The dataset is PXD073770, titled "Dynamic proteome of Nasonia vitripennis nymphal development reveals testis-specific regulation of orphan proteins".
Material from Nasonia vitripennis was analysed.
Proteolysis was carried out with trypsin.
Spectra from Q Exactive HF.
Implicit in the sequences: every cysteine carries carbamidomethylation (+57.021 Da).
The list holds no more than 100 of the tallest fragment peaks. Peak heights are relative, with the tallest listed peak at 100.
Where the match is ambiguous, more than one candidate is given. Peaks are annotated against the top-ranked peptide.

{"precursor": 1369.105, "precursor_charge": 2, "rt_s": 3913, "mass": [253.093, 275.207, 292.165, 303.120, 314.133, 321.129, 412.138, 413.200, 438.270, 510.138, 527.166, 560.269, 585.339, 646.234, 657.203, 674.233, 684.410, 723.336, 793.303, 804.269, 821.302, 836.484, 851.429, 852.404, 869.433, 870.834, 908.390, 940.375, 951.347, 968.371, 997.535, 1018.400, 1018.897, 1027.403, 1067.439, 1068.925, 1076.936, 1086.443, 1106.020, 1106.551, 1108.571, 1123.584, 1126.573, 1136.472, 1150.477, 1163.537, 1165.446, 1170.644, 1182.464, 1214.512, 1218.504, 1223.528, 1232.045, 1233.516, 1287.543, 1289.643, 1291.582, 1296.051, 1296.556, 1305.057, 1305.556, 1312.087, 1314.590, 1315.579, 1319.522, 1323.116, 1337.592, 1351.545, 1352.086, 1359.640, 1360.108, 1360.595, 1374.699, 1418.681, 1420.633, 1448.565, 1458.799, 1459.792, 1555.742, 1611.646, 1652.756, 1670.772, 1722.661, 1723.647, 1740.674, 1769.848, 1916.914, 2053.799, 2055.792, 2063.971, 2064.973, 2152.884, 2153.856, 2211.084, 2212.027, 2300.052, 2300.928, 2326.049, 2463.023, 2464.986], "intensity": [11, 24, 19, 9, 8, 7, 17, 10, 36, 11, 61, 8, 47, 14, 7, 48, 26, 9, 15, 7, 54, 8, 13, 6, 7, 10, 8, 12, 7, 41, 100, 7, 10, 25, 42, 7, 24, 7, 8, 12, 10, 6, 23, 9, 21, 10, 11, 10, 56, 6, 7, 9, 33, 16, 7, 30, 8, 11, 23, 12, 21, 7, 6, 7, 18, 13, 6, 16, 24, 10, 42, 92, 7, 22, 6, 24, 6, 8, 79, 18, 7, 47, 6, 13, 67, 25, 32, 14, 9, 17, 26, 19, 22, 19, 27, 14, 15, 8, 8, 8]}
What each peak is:
ion	m/z
y2 +KK	275.21
y3 +Y	438.27
y4 +F	585.34
y5 +V	684.41
y8 +PSE	997.54
y9 +E	1126.57
y10 +Y	1289.64
y11 +E	1418.68
y12 +H	1555.74
y13 +D	1670.77
y14 +V	1769.85
y15 +F	1916.91
y16 +F	2063.97
y17++ +F	1106.02
y18 +D	2326.05
y18++	1163.54
y20++ +CH	1312.09
b3 +NCH	412.14
b4 +D	527.17
b5 +F	674.23
b6 +F	821.30
b7 +F	968.37
b8 +V	1067.44
b9 +D	1182.46
b10 +H	1319.52
b11 +E	1448.57
b13 +YE	1740.67
b13++	870.83
b16 +PSE	2053.80
b16++	1027.40
b17 +V	2152.88
b17++	1076.94
b18++ +F	1150.48
b20++ +YK	1296.05
y9-H2O	1108.57
y13-H2O	1652.76
b4-NH3	510.14
b5-NH3	657.20
b6-NH3	804.27
b7-NH3	951.35
b9-NH3	1165.45
b13-H2O	1722.66
b13-NH3	1723.65
b16-H2O++	1018.40
b16-NH3++	1018.90
b20-NH3++	1287.54
a5	646.23
a6	793.30
a7	940.38
prec-H2O++	1360.11
prec-NH3++	1360.60
int. HD	253.09
int. YK	292.17
int. EPS	314.13
int. PSEV	413.20
int. PSEVF	560.27
int. PSEVFY	723.34
b20++ iso1	1296.56
y16 iso1	2064.97
Match: NCHDFFFVDHEYEPSEVFYKK
Estimated confidence: near certain
Molecular formula: C128H169N29O37S; Backbone bonds with an ion: 17 of 20; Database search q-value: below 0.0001; Neutral mass: 2736.195 Da; Order taken from the database: C2-H3, P14-E16